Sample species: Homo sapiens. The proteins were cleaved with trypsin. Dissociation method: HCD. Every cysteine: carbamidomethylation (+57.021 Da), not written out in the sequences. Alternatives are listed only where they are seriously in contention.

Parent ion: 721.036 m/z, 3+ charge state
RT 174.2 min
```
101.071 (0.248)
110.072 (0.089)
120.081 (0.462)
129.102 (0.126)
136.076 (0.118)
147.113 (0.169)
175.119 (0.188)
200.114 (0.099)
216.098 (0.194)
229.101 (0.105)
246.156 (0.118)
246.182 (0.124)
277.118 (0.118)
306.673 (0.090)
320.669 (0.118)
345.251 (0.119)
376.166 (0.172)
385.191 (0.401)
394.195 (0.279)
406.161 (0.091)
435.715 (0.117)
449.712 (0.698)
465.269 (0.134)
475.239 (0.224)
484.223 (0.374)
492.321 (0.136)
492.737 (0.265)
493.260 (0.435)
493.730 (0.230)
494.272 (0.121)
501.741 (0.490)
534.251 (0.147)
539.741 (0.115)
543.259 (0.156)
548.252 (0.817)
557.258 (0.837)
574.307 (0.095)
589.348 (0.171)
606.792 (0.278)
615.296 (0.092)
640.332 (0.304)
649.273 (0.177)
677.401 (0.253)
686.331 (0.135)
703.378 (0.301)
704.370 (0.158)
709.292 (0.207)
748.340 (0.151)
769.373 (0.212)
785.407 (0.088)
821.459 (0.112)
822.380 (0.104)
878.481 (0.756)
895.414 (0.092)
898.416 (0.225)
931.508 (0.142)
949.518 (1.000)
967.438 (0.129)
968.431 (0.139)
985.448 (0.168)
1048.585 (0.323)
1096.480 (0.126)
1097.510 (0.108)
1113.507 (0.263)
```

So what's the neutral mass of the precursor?
The m/z less the proton mass (1.00728), all multiplied by 3, is 2160.086 Da.

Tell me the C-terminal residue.
Residue: lysine (K).

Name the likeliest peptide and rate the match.
(carb)-RGHVFEESQVAGTPMFVVK [99%]

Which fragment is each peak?
147.113 y1; 246.182 y2; 345.251 y3; 492.321 y4; 821.459 y7; 878.481 y8; 949.518 y9; 1048.585 y10; 200.114 b1; 394.195 b3; 493.260 b4; 640.332 b5; 320.669 b5^2+; 769.373 b6; 385.191 b6^2+; 898.416 b7; 449.712 b7^2+; 985.448 b8; 1113.507 b9; 557.258 b9^2+; 606.792 b10^2+; 129.102 y1-18; 931.508 y9-18; 967.438 b8-18; 968.431 b8-17; 484.223 b8-18^2+; 1096.480 b9-17; 548.252 b9-18^2+; 465.269 a4; 216.098 int(SQ); 229.101 int(PM); 277.118 int(FE); 406.161 int(FEE); 475.239 int(PMFV); 574.307 int(PMFVV); 101.071 imm(Q); 110.072 imm(H); 120.081 imm(F)

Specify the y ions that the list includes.
y1, y2, y3, y4, y7, y8, y9 and y10.

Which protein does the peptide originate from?
Elongation factor 2 (EEF2, P13639), residues 767 to 785.

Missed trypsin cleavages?
1: after R1.

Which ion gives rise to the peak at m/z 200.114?
Identity of m/z 200.114: b1 - the first residue (R), charge 1+.